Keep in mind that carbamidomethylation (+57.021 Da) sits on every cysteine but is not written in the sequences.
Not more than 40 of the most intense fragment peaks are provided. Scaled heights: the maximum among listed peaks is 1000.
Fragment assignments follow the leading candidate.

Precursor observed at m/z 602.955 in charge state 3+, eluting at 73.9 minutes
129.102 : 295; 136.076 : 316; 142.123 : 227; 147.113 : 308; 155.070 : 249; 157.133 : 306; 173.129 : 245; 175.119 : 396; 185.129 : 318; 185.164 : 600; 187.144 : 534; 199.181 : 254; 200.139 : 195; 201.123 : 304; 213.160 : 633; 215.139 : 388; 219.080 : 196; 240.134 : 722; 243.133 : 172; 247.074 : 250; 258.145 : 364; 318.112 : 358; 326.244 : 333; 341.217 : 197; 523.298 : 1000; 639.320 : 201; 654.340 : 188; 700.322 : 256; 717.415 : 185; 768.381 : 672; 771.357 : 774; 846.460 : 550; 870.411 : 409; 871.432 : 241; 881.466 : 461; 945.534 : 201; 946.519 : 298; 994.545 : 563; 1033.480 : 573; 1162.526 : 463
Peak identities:
| m/z | ion |
|---|---|
| 175.119 | y1 |
| 700.322 | y5 |
| 771.357 | y6 |
| 870.411 | y7 |
| 1033.480 | y8 |
| 1162.526 | y9 |
| 215.139 | b2 |
| 187.144 | a2 |
| 318.112 | int DMA |
| 136.076 | imm. Y |
ID: ITDMALEYVACDLHR [secure, 99%]
Calculated mass: 1805.8440 Da; Bond coverage: 7 of 14; From protein: F-box/LRR-repeat protein 16 (Fbxl16, A2RT62); Location: 359-373; Neutral mass: 1805.843 Da; Order not fixed by the main ion series: I1-T2, D3-L6, C11-H14

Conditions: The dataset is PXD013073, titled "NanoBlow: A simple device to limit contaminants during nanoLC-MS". The sample derives from Mus musculus. Recorded for this sample: material: brain tryptic digest; dose: 100 ng peptide injected. Protease: trypsin. Instrument = Q Exactive; fragmentation = HCD.